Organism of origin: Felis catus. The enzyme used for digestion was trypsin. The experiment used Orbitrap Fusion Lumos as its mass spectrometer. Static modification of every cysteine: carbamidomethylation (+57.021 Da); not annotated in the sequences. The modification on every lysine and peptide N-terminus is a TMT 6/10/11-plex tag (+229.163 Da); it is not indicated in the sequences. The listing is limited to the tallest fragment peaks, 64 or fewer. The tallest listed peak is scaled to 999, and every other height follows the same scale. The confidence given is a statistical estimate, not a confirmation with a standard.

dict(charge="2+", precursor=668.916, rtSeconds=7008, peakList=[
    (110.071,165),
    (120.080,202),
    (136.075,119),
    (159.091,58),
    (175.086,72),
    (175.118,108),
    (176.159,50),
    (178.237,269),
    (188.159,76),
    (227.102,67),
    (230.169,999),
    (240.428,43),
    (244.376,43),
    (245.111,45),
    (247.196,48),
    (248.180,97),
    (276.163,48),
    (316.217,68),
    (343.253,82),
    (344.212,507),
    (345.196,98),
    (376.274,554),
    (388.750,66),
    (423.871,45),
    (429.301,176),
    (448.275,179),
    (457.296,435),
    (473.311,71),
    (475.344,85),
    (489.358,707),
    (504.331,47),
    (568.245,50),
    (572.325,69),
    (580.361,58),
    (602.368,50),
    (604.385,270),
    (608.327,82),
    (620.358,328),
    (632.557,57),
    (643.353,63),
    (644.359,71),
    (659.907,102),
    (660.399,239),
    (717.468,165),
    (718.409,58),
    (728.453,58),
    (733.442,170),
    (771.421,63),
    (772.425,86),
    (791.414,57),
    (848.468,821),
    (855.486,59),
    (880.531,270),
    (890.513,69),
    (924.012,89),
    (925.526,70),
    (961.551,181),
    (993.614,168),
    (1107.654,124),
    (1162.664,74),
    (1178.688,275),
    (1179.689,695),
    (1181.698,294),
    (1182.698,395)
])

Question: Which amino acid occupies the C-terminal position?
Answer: K, lysine.

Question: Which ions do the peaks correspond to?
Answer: 136.075: imm. Y; 230.169: cleaved tag; 316.217: a1; 344.212: b1; 376.274: y1; 429.301: a2; 457.296: b2; 489.358: y2; 604.385: y3; 620.358: b3; 659.907: parent-H2O++; 660.399: parent-NH3++; 717.468: y4; 733.442: b4; 848.468: b5; 880.531: y5; 961.551: b6; 993.614: y6

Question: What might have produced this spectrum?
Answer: NLYLDLK
Certainty: very strong